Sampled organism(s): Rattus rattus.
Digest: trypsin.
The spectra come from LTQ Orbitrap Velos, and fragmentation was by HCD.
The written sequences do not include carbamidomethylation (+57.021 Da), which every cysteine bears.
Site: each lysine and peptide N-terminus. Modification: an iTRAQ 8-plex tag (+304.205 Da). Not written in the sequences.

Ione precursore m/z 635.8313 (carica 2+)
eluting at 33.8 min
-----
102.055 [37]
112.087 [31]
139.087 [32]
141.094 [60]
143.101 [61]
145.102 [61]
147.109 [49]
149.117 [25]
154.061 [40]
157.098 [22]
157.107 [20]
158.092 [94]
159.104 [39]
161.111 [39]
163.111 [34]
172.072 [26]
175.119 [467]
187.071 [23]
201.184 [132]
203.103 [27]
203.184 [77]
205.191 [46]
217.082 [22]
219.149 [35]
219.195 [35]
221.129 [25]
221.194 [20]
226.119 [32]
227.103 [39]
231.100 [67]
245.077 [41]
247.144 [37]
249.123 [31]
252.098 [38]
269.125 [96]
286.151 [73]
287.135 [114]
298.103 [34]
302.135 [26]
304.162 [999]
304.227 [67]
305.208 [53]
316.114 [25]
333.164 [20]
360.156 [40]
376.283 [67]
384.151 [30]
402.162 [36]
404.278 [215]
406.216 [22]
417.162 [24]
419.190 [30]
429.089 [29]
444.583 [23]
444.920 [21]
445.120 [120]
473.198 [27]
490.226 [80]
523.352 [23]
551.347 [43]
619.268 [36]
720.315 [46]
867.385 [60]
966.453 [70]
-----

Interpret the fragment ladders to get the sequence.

The precursor ion at m/z 635.8313 carries charge 2+, so its neutral mass is 1269.648 Da.

Starting from water plus a proton (19.018), the y series reads from the C-terminus:
y1 175.119: +156.101 = R
y2 304.162: +129.043 = E
y3 419.190: +115.028 = D
y4 490.226: +71.036 = A
y5 619.268: +129.042 = E
y6 720.315: +101.047 = T
y7 867.385: +147.070 = F
What is left from the last y ion to MH+: 403.27 = V with the terminal +304.21

b series, read from the N-terminus, beginning at a proton (1.007):
b1 404.278: +403.271 = V with the terminal +304.21
b2 551.347: +147.069 = F

The peptide that matches is VFTEADER, with a calculated mass of 1269.651 Da.

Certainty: 0.99
Fragment annotation:
- y1, 175.119
- y2, 304.162
- y3, 419.190
- y4, 490.226
- y5, 619.268
- y6, 720.315
- y7, 867.385
- b1, 404.278
- b2, 551.347
- y1-H2O, 157.107
- y1-NH3, 158.092
- y2-H2O, 286.151
- y2-NH3, 287.135
- y3-NH3, 402.162
- y4-NH3, 473.198
- a1, 376.283
- a2, 523.352
- int(AD), 187.071
- int(TE-CO), 203.103
- int(DE-CO), 217.082
- int(FT-CO), 221.129
- int(TE), 231.100
- int(DE), 245.077
- int(FT), 249.123
- int(EAD-H2O), 298.103
- int(TEA), 302.135
- int(EAD), 316.114
- int(TEAD), 417.162
- imm(E), 102.055
- imm(R-NH3), 112.087
- whole tag, 305.208